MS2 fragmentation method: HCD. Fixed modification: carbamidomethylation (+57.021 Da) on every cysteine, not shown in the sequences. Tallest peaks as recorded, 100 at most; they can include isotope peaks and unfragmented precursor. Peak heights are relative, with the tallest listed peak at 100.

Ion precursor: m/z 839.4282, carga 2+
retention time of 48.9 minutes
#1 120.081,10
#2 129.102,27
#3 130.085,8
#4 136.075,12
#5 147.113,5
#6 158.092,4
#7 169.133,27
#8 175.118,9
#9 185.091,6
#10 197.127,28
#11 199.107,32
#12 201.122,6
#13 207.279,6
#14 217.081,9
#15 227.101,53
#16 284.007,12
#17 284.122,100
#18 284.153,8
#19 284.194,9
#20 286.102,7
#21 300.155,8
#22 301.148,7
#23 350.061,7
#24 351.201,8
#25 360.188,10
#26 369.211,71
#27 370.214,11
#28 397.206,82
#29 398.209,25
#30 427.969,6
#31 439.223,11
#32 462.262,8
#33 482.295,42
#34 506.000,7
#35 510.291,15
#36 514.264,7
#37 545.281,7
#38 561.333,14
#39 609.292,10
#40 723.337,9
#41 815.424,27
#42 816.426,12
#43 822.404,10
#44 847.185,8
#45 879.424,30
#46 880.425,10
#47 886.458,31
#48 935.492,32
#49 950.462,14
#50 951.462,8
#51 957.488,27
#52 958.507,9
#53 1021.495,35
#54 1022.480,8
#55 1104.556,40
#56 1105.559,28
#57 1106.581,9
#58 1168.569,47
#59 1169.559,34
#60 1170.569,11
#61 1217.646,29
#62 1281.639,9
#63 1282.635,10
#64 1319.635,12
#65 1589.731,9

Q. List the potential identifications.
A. PEGLIFAAGVNSEM[+15.9949]VK [99%]

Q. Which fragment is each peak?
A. 284.122 b3, 397.206 b4, 369.211 a4, 227.101 b2, 1168.569 y11, 482.295 a5, 1021.495 y10, 199.107 a2, 886.458 y9-CH4SO, 879.424 y8, 1217.646 y12-CH4SO, 815.424 y8-CH4SO, 129.102 y1-H2O, 398.209 b4 M+1, 510.291 b5, 950.462 y9, 816.426 y8-CH4SO M+1, 370.214 a4 M+1, 1282.635 y12 M+1, 120.081 Imm-F, 880.425 y8 M+1, 822.404 y7, 609.292 y5, 217.081 internal SE, 723.337 y6, 1281.639 y12, 284.194 internal GLI, 130.085 y1-NH3, 951.462 y9 M+1, 300.155 internal EGL, 301.148 internal VNS, 147.113 y1